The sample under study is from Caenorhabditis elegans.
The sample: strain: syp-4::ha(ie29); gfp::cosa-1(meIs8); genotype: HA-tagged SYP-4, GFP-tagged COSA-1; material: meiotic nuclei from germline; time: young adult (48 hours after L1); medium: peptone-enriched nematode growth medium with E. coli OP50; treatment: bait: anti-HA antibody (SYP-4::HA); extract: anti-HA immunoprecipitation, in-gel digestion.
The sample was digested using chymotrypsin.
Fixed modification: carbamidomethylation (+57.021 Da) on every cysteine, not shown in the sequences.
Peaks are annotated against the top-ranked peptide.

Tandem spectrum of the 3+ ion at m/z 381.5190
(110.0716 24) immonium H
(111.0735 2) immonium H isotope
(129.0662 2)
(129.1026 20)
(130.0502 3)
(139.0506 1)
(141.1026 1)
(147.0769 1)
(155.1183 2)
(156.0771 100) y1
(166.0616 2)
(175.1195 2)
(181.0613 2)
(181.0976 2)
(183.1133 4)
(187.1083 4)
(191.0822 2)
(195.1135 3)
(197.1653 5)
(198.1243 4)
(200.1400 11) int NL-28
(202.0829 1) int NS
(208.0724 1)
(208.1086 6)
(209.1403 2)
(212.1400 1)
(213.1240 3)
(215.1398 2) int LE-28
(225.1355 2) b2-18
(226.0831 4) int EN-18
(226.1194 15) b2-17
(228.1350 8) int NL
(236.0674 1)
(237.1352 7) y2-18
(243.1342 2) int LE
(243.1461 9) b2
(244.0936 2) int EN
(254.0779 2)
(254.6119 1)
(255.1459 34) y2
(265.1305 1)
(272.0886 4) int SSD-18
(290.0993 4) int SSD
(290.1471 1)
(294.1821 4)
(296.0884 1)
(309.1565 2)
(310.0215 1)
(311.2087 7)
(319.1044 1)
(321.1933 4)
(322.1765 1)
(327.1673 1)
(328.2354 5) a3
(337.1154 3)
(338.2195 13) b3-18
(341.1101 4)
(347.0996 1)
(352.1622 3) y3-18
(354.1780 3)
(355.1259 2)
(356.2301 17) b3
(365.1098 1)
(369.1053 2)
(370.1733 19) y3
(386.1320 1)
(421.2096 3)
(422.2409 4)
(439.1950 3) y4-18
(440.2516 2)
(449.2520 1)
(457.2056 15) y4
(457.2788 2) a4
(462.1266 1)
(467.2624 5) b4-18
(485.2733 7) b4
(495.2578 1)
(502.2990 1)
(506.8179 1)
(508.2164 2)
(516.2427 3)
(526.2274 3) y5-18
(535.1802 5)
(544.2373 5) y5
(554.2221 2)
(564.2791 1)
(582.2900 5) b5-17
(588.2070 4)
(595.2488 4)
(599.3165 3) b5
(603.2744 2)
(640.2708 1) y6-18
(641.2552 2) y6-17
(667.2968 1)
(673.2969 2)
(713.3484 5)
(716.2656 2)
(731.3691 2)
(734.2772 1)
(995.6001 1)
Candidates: {"KNLENSSDVH": "99%"}
Mods: none
Calculated mass: 1141.5364 Da
Precursor error: -1.0 ppm
Bonds covered: 8 of 9
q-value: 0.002
From protein: Synaptonemal complex protein 4 (syp-4, Q9N5K3)
Taxon: Caenorhabditis elegans
Observed mass: 1141.535 Da
Cleavage: one end was not made by the enzyme
Order not shown by the fragments: K1-N2